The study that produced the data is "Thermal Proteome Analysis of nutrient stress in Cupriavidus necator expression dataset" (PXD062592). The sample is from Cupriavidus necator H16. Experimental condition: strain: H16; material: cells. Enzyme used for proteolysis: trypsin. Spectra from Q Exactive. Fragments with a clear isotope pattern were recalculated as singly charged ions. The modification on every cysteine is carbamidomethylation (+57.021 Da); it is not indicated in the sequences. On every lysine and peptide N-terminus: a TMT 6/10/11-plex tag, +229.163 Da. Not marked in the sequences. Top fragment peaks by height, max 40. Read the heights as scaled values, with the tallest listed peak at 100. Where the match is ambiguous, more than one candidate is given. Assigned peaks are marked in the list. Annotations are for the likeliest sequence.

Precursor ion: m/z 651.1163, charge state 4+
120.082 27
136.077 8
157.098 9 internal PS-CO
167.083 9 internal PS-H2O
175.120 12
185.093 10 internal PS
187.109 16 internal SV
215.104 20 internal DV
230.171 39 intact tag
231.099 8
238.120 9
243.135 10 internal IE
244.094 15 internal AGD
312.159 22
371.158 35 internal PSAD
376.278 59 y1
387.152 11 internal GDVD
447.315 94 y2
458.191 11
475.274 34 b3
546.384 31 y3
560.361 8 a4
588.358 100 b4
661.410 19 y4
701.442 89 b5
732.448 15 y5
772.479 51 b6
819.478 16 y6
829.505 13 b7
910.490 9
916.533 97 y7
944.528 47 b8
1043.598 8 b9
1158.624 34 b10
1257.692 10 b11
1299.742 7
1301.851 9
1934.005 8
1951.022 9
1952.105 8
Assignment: SSALLAGDVDVIESVPSADVAK
Certainty: 99%
Alternative assignments: none
Formula: C108[13C]8H195N25[15N]2O39
Calculated monoisotopic mass: 2600.4315 Da
Organism: Cupriavidus necator
Stretches of unproven order: S1-A3, I12-V15